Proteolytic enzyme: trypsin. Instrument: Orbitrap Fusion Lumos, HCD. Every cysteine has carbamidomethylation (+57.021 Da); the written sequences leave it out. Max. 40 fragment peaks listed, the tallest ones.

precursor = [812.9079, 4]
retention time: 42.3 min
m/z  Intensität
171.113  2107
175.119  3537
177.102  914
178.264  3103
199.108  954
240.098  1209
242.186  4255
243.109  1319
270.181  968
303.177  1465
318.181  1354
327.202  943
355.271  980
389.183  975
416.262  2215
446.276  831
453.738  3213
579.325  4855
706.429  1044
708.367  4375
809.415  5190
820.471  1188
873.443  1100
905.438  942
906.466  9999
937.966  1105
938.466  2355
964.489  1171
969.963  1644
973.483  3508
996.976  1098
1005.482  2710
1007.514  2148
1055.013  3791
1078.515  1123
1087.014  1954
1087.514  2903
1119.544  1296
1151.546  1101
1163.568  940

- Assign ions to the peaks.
  y1 at 175.119, y2 at 303.177, y3 at 416.262, y4 at 579.325, y5 at 708.367, y6 at 809.415, y7 at 906.466, y7++ at 453.738, y8 at 1007.514, y14++ at 905.438, y15++ at 969.963, y16++ at 1005.482, y17++ at 1087.014, b2 at 242.186, b3 at 355.271, b6 at 706.429, b7 at 820.471, y14-CH4SO++ at 873.443, y15-CH4SO++ at 937.966, y16-CH4SO++ at 973.483, y16-NH3++ at 996.976, y17-CH4SO++ at 1055.013, b19-NH3++ at 1163.568, int(IG) at 171.113, int(TP) at 199.108, int(NQ) at 243.109, int(IGF) at 318.181, int(KIGF) at 446.276, y15-CH4SO++ 13C at 938.466, y17++ 13C at 1087.514

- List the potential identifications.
  LKIGFFNQQYAEQLRM[Oxidation]EETPTEYLQR 0.99

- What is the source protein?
  ATP-binding cassette sub-family F member 1 (ABCF1, Q8NE71), residues 688 to 713.